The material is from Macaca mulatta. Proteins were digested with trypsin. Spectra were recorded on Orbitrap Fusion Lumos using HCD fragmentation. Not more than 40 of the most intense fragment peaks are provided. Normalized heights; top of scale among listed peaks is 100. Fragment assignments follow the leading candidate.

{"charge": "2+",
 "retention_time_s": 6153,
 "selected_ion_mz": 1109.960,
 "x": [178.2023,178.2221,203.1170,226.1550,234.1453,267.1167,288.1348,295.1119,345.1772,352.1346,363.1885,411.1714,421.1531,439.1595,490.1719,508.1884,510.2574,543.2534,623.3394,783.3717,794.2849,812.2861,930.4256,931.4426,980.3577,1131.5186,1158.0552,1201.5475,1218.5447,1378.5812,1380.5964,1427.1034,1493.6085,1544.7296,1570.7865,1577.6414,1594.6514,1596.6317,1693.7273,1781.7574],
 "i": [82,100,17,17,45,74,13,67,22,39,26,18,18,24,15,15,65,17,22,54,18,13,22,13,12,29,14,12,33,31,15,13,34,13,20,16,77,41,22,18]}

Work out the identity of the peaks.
{"y2 +SK": 234.1453, "y3 +E": 363.1885, "y4 +F": 510.2574, "y5 +L": 623.3394, "y6 +C[Carbamidomethyl]": 783.3717, "y9 +SNF": 1131.5186, "y10 +S": 1218.5447, "y11 +C[Carbamidomethyl]": 1378.5812, "y12 +D": 1493.6085, "y13 +T": 1594.6514, "y14 +V": 1693.7273, "b2 +M[Oxidation]F": 295.1119, "b3 +G": 352.1346, "y3-H2O": 345.1772, "y13-NH3": 1577.6414, "b3-CH4SO": 288.1348, "b4-H2O": 421.1531, "b5-H2O": 508.1884, "a2": 267.1167}

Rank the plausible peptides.
M[Oxidation]FGSSVTDC[Carbamidomethyl]SSNFC[Carbamidomethyl]LFESK [99%]